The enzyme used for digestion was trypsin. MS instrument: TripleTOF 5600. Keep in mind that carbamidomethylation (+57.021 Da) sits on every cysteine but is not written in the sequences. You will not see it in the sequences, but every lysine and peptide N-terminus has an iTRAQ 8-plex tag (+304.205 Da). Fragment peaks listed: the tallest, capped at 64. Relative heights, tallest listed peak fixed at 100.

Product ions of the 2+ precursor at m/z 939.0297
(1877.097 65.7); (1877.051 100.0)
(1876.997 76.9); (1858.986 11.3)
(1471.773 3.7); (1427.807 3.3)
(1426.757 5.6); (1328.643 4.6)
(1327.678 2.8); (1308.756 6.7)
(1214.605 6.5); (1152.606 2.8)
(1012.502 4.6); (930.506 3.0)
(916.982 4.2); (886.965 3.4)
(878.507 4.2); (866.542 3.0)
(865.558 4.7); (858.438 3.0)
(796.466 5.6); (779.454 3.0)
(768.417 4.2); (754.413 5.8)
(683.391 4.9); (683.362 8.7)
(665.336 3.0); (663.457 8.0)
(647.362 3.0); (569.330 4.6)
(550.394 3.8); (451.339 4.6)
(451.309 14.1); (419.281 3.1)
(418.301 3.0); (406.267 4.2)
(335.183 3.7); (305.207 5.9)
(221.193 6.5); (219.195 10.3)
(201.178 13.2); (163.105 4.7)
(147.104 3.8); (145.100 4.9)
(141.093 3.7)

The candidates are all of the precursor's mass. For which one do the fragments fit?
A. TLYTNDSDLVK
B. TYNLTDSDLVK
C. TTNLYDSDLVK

Option B, TYNLTDSDLVK.

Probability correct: 0.99
Ions assigned: b1 406.267, y2 550.394, b2 569.330, b3 683.362, b4 796.466, y5 865.558, prec-NH3^2 930.506, b8 1214.605, y9 1308.756, b9 1327.678, b10 1426.757, y10 1471.773